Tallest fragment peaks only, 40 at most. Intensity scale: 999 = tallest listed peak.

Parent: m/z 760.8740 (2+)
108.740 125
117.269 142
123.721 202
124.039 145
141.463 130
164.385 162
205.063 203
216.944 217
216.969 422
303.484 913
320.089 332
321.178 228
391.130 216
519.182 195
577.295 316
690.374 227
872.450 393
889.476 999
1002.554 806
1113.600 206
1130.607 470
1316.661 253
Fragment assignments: y3 = 321.18, y5 = 577.30, y6 = 690.37, y8 = 889.48, y9 = 1002.55, y10 = 1130.61, y12 = 1316.66, b2 = 205.06, b3 = 320.09, b4 = 391.13, b5 = 519.18, y8-17 = 872.45, y10-17 = 1113.60
Interpretation: GM[Oxidation]DAQIQALQQSSK (99%)
Mass error: +2.2 ppm
Matched intensity: 66%
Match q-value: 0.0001
Protein: General vesicular transport factor p115 (p115, Q9W3N6)

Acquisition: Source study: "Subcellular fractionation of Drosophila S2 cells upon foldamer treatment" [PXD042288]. Sample source (organism): Drosophila melanogaster. The sample: material: cultured cells; medium: Schneider's Drosophila medium; time: 48 h. Proteolysis: trypsin. These are HCD spectra acquired on Q Exactive HF.